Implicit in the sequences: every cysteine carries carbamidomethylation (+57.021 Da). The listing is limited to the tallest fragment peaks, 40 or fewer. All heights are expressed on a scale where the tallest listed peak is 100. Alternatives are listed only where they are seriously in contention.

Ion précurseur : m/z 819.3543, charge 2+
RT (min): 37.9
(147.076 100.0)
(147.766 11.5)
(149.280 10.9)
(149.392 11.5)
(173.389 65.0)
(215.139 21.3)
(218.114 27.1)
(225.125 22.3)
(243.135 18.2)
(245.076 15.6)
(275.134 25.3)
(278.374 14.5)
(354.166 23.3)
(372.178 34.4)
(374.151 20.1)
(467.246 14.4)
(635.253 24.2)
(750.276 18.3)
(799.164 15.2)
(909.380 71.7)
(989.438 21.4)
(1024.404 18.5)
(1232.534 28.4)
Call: EIELEDPYENMGAQ
Reliability: 99%
Alternative assignments: none
Calculated monoisotopic mass: 1636.6927 Da
Bonds covered: 9 of 13
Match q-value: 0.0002
Source protein: Chaperonin GroEL (groEL2, A0A0D8FX83)
Organism: Ferrimicrobium acidiphilum
Neutral mass: 1636.694 Da
Order taken from the database: E1-I2, L4-E5, P7-Y8, E9-N10
Explained peaks:
m/z 147.08: y1
m/z 218.11: y2
m/z 275.13: y3
m/z 909.38: y8
m/z 1024.40: y9
m/z 243.14: b2
m/z 372.18: b3
m/z 989.44: b8
m/z 1232.53: b10
m/z 225.13: b2-18
m/z 354.17: b3-18
m/z 467.25: b4-18
m/z 215.14: a2
m/z 245.08: internal-ED
m/z 374.15: internal-NMGA
m/z 635.25: internal-PYENM

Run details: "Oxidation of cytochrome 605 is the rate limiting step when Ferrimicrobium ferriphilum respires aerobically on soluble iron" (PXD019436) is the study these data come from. Organism(s): Ferrimicrobium acidiphilum DSM 19497. Sample conditions: run type: fraction series; strain: DSM 19497; material: cells; fraction: basic reverse phase fraction 03. Protease: trypsin. Instrument: Orbitrap Fusion; fragmentation: HCD.